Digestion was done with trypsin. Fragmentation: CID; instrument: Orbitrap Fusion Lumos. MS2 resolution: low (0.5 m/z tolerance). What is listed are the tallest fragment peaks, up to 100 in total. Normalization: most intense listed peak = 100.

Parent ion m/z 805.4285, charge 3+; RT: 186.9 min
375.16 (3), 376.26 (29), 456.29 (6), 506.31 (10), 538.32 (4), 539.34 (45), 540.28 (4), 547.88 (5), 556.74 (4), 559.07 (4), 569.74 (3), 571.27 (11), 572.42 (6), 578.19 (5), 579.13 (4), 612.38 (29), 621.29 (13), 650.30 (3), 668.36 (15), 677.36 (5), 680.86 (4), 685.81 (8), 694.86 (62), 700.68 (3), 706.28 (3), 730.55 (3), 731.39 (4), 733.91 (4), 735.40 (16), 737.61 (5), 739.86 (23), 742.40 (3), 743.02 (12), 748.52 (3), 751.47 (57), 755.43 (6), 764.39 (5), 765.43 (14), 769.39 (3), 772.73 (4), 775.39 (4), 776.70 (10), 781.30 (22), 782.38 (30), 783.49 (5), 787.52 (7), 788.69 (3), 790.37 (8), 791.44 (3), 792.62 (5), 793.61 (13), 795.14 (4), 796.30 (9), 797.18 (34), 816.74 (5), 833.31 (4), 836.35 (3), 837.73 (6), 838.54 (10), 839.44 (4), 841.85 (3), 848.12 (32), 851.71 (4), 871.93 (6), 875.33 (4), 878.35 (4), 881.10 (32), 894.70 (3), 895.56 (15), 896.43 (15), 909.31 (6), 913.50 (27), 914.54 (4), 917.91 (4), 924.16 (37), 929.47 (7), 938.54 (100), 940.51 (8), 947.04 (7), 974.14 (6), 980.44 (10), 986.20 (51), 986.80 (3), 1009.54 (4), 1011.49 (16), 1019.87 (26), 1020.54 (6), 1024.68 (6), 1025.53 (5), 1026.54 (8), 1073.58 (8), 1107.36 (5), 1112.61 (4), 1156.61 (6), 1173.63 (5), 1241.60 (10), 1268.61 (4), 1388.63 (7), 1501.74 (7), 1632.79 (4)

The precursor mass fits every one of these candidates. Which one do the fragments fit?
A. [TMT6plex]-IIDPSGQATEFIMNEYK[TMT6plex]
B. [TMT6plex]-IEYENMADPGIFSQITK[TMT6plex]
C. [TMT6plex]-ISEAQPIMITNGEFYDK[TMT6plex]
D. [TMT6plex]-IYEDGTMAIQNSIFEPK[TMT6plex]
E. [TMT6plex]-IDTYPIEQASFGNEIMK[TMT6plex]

[TMT6plex]-IIDPSGQATEFIMNEYK[TMT6plex], choice A.

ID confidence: 99%
Assigned peaks: b15++ = 938.54, b11++ = 694.86, b12++ = 751.47, y2 = 539.34, y4 = 782.38, y1 = 376.26, b10-H2O++ = 612.38, y5 = 913.50, b16++ = 1019.87, b8 = 1011.49, y3 or b4 = 668.36, y5-NH3 = 896.43, y4-NH3 = 765.43, b10++ = 621.29, b3 = 571.27, b8++ = 506.31, y15++ = 980.44, b10 = 1241.60, b7 = 940.51, y6 = 1026.54, b12 = 1501.74, b11 = 1388.63, b5 = 755.43, y7-NH3 = 1156.61, b2 = 456.29, y4 isotope = 783.49, y7 = 1173.63, y4-H2O = 764.39, b9 = 1112.61, b9++ = 556.74, y2 isotope = 540.28, y5 isotope = 914.54, b13 = 1632.79, y6-NH3 = 1009.54